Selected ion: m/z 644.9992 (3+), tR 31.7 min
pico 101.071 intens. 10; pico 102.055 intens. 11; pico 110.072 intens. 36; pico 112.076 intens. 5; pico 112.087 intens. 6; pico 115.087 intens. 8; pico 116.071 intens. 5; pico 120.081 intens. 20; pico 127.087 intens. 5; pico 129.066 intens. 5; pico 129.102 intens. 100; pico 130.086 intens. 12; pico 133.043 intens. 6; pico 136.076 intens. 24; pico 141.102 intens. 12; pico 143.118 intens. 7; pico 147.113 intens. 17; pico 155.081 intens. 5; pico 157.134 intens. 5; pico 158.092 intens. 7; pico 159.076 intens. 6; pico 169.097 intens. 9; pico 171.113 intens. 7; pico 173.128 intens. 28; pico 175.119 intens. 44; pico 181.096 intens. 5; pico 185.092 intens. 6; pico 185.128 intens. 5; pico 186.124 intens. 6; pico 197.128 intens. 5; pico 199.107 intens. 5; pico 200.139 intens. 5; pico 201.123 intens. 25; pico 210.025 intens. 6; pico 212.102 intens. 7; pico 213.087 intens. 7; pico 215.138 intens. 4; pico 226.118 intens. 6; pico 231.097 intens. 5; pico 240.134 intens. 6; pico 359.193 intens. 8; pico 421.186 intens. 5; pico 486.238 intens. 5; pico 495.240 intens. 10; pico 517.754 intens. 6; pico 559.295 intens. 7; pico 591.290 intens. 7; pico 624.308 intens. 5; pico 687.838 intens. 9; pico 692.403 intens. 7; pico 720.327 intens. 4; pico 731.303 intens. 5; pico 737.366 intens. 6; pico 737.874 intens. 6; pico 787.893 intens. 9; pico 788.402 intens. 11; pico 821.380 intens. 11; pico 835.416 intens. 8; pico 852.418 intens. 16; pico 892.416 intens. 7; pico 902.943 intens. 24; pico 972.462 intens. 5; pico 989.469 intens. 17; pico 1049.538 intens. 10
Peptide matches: {"KTETVQEAC[Carbamidomethyl]ERELALR": "99%"}
Mass error: +1.2 ppm
Intensity explained: 24%
Order not shown by the fragments: Q6-E7, A8-L13, A14-L15
Annotated peaks: immonium Q 101.07, immonium E 102.06, immonium R-NH3 112.09, immonium C(cam) 133.04, y1-NH3 158.09, y1 175.12, b3 359.19, y9++ 559.30, y11++ 687.84, y12++ 737.37, y12++ M+1 737.87, b13++ 787.89, y14++ 852.42, y15++ 902.94

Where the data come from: Sample: Homo sapiens. Digestion of the proteins employed trypsin. The technique used to fragment the peptides was HCD.